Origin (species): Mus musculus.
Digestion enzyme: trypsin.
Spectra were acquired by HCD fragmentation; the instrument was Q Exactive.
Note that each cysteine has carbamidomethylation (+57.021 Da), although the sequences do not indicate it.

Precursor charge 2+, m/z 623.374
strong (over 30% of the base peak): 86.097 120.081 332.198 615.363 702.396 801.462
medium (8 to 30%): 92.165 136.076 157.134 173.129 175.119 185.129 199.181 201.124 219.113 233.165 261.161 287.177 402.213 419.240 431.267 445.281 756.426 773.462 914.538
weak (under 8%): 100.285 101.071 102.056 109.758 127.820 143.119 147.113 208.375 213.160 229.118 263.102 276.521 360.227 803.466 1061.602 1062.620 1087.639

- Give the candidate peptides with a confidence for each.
  LAFLVSPVPFR 99%

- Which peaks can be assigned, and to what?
  120.08 → imm. F
702.40 → y6+
86.10 → imm. L/I
801.46 → y7+
332.20 → b3+
615.36 → y5+
185.13 → b2+
233.17 → int. FL-CO
175.12 → y1+
914.54 → y8+
157.13 → a2+
261.16 → int. FL
419.24 → y3+
402.21 → y3-NH3+
445.28 → b4+
431.27 → int. AFLV
219.11 → int. AF
213.16 → int. LV
360.23 → int. FLV

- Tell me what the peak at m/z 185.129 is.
  m/z 185.129 is assigned as b2+, that is, the first 2 residues (LA), charge 1+.

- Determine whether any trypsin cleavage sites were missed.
  No.

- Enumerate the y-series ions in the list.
  y1, y3, y5, y6, y7 and y8.